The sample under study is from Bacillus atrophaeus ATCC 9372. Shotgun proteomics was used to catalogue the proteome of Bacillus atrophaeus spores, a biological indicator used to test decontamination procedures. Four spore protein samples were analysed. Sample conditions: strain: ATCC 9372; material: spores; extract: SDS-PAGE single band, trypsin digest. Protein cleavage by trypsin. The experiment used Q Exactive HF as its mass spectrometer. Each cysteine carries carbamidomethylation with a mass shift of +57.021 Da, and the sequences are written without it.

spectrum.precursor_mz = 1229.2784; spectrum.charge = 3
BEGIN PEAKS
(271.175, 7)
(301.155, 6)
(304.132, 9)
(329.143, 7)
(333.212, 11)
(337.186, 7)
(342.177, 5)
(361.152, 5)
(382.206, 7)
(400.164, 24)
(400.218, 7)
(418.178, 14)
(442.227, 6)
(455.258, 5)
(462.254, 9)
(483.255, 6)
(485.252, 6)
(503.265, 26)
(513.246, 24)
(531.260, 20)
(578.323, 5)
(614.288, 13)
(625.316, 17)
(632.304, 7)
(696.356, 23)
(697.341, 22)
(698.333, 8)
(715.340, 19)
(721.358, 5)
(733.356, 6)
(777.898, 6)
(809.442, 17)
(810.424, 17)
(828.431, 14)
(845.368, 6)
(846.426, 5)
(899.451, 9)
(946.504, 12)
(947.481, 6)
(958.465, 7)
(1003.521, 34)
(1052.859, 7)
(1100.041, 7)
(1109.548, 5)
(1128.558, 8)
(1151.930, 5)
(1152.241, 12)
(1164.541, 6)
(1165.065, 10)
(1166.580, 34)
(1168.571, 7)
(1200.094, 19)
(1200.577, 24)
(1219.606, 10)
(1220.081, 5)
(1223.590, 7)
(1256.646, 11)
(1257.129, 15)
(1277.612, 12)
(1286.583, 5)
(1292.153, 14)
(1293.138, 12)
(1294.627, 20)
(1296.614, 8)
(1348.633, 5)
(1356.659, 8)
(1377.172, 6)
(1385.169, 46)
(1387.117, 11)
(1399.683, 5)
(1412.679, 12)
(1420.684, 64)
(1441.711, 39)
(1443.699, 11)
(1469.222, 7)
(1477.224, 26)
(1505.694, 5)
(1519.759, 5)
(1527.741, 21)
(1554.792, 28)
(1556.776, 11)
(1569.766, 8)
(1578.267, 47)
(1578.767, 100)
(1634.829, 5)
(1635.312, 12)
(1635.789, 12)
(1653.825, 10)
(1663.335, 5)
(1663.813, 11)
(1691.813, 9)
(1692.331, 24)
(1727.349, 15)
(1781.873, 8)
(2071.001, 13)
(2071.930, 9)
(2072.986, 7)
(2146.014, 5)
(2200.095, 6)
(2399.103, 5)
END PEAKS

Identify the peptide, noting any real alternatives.
TMAGGITTIAGEAIAEKCEQVLFQYGHLAYESVK [99%]

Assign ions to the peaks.
mz,ion
304.132,b3
329.143,int AGEA
333.212,y3
361.152,b4
400.164,b5-H2O
418.178,b5
462.254,y4
485.252,int HLAY
503.265,a6
513.246,b6-H2O
531.260,b6
614.288,b7-H2O
625.316,y5
632.304,b7
696.356,y6
715.340,b8-H2O
721.358,y12++
733.356,b8
777.898,y13++
809.442,y7
828.431,b9-H2O
846.426,b9
899.451,b10-H2O
946.504,y8
947.481,y16-NH3++
1003.521,y9
1100.041,y18++
1166.580,y10
1200.094,y20++
1223.590,precursor-NH3+++
1256.646,y21++
1277.612,y11-NH3
1292.153,y22++
1294.627,y11
1356.659,y23++
1385.169,y24++
1420.684,y25++
1441.711,y12
1477.224,y26++
1527.741,y27++
1554.792,y13
1569.766,y28-NH3++
1578.267,y28++
1578.767,y28++ isotope
1634.829,y29++
1663.335,y30++
1727.349,y32++
2071.001,y17

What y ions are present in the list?
y3, y4, y5, y6, y7, y8, y9, y10, y11, y12, y13, y17, y18, y20, y21, y22, y23, y24, y25, y26, y27, y28, y29, y30 and y32.

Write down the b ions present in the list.
b3, b4, b5, b6, b7, b8 and b9.

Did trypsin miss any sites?
Missed sites: 1, after K17.

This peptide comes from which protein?
Glycerol dehydrogenase (gldA, A0ABM5LTC0), residues 224 to 257.